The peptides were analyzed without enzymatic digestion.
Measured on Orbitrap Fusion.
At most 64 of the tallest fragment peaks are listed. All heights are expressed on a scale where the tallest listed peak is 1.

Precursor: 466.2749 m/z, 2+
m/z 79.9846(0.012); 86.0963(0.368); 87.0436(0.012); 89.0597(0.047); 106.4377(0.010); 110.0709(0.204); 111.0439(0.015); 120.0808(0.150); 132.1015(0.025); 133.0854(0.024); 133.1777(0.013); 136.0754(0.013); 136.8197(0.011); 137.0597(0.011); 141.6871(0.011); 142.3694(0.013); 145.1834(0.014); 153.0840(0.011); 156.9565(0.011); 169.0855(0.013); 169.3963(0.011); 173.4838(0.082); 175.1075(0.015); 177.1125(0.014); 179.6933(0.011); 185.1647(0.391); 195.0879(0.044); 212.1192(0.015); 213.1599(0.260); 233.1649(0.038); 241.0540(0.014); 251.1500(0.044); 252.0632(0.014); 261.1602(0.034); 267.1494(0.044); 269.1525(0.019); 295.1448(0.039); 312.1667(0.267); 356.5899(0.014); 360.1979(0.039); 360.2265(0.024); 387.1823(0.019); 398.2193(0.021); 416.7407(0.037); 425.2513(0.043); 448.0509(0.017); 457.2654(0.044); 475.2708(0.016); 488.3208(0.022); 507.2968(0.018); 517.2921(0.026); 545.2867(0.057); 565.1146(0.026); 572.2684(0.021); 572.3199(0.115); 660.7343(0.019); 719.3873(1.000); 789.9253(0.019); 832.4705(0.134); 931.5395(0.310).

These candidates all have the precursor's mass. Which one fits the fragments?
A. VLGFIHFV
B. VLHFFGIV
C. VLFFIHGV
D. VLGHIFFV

Choose C, VLFFIHGV. Match counts for b and y ions: 5 for A, 5 for B, 11 for C and 5 for D.

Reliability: 99%
Labelled peaks:
86.0963,Imm-L/I
110.0709,Imm-H
120.0808,Imm-F
175.1075,y2
185.1647,a2
195.0879,internal-HG
213.1599,b2
233.1649,internal-LF-CO
251.1500,internal-IH
261.1602,internal-LF
267.1494,internal-FF-CO
295.1448,internal-FF
312.1667,y3
360.1979,y6++
360.2265,b3
398.2193,internal-FIH
416.7407,y7++
425.2513,y4
457.2654,p-H2O++
507.2968,b4
545.2867,internal-FFIH
572.3199,y5
719.3873,y6
832.4705,y7
931.5395,p